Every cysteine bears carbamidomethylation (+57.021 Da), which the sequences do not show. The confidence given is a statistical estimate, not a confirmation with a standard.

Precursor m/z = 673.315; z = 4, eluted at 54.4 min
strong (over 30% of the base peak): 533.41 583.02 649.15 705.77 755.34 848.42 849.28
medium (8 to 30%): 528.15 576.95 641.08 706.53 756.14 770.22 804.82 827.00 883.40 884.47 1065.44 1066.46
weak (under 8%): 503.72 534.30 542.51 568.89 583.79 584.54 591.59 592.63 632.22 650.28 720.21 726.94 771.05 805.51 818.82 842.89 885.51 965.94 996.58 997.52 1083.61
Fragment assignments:
y9++: 533.41
y13++: 705.77
y14++: 755.34
y15++ or b15-H2O++: 804.82
b17-H2O++: 883.40
b9-H2O+ or y9+: 1065.44
b9+: 1083.61
Interpretation: WPLDTDADM[Oxidation]VVSVGTASKELKDFK, carrying a sodium ion in place of a proton (+21.982 Da) at an undetermined site (confidence 0.40)
Measured neutral mass: 2689.231 Da

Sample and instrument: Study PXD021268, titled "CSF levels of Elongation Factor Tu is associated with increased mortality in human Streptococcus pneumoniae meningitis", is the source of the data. organism=Homo sapiens. Experimental condition: material: cerebrospinal fluid; clinical group: pneumococcal meningitis; time: hospital admission, before antibiotics. Proteins were digested with trypsin. Mass spectrometer: LTQ Orbitrap. Fragmentation method: CID. Fragments were measured at unit resolution, so match them within 0.5 m/z.